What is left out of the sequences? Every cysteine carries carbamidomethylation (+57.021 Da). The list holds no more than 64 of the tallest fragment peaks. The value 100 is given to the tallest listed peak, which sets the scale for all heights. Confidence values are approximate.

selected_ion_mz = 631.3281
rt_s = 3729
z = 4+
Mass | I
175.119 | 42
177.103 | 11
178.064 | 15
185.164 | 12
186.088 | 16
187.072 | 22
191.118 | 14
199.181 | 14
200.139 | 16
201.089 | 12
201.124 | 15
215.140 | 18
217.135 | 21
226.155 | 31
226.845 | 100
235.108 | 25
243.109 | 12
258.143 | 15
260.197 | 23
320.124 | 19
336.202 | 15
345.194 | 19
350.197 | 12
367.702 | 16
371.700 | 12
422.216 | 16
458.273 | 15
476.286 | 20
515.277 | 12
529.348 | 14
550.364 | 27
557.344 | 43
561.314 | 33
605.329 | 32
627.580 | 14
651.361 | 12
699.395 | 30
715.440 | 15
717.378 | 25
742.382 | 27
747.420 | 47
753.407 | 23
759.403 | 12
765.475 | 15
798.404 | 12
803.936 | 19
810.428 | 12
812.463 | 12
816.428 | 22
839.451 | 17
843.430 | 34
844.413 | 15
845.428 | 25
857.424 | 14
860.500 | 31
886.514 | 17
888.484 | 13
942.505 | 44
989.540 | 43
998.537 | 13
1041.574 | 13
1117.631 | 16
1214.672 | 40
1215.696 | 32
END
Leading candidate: KMM(+15.99)EEIVKYEALVVTHESTIR [low] or KM(+15.99)MEEIVKYEALVVTHESTIR [very low]
Localization is not certain.
Source protein: Fibrinogen gamma chain (FGG, F6W2Y1)
Position in protein: 114-134
Species: Equus caballus
Observed mass: 2521.283 Da
Peak annotations (top candidate):
- 175.119: y1
- 371.700: y6^2+
- 422.216: y7^2+
- 458.273: y4-H2O
- 476.286: y4
- 605.329: y5
- 742.382: y6
- 759.403: y13^2+
- 843.430: y7
- 942.505: y8
- 1041.574: y9

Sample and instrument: The sample originates from Equus caballus. Recorded for this sample: health: non-pregnant; time: day 14 post-ovulation. Peptides were produced with trypsin as the protease. Fragmentation used: HCD.